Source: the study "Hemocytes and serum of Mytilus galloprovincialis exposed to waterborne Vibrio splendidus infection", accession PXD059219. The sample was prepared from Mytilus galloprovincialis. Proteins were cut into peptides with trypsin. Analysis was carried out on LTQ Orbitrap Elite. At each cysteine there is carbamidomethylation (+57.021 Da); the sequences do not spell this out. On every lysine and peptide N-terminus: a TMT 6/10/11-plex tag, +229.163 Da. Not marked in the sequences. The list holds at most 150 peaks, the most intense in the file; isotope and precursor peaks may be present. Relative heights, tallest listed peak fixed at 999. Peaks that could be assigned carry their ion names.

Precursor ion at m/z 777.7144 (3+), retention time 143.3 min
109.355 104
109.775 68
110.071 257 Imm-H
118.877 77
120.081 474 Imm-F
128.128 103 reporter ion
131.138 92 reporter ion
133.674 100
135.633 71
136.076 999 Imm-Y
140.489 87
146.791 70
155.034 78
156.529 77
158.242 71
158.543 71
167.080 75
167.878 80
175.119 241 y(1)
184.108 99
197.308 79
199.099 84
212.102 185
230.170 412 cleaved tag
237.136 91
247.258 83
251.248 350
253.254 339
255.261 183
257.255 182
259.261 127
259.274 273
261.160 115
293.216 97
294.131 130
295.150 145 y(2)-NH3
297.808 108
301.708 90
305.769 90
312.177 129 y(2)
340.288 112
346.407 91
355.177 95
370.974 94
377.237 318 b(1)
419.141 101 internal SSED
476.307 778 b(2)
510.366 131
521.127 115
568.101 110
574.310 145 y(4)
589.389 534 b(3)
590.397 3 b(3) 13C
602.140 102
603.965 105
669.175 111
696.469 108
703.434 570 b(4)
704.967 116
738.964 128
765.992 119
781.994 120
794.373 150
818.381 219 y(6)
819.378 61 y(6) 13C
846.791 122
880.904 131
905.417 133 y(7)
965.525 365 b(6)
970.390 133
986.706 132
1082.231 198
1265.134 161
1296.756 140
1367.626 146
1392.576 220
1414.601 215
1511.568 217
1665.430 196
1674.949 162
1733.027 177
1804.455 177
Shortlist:
* FVINFDYPNSSEDYVHR, almost certain
Chemical formula: C104[13C]4H152N25[15N]O32
Monoisotopic mass: 2330.1171 Da
Backbone bonds with an ion: 10 of 16
Measured neutral mass: 2330.121 Da
Order not fixed by the main ion series: F5-D6, Y7-S10, E12-D13, Y14-V15